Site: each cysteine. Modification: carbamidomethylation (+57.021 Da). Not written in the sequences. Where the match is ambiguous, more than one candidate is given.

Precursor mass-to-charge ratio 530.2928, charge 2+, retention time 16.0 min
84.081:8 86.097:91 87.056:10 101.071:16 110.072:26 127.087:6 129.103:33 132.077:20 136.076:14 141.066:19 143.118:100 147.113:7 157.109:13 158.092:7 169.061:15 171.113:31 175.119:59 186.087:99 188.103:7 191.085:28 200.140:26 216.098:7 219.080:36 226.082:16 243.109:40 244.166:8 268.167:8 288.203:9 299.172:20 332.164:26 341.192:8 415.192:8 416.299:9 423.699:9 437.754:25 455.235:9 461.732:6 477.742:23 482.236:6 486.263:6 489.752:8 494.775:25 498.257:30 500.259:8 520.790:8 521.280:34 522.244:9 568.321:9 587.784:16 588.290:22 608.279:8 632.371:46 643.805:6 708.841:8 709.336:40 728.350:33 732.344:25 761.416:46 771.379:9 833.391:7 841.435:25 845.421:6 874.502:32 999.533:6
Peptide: ANLETDKIR
ID confidence: near certain
Modifications: none | Theoretical neutral mass: 1058.5720 Da | Precursor error: -0.9 ppm | Intensity explained: 38% | From protein: Uncharacterized protein (PSYICH_LOCUS333, A0A9P0G6H4) | Protein positions: 70-78 | Residues the ladder does not order: T5-D6
Peak assignments: {"84.081": "immonium K-NH3", "86.097": "immonium L/I", "87.056": "immonium N", "157.109": "y1-H2O", "158.092": "a2", "169.061": "b2-NH3", "175.119": "y1", "186.087": "b2", "288.203": "y2", "299.172": "b3", "416.299": "y3", "437.754": "y7²⁺", "486.263": "y8-NH3²⁺", "494.775": "y8²⁺", "632.371": "y5", "761.416": "y6", "874.502": "y7"}
Further peaks fit a co-eluting peptide: M(+15.99)AICINHGK (2+, m/z 530.26): y1 147.113, b2 219.080, b3 332.164, y3 341.192, y4 455.235, y5 568.321, y6 728.350, y7 841.435

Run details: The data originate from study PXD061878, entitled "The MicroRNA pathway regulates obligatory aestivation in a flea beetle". The biological material was derived from Psylliodes chrysocephalus. Sample details: material: whole body, adult females (pool of 4). The enzyme used for digestion was trypsin. The instrument was Q Exactive, and the fragmentation method was HCD.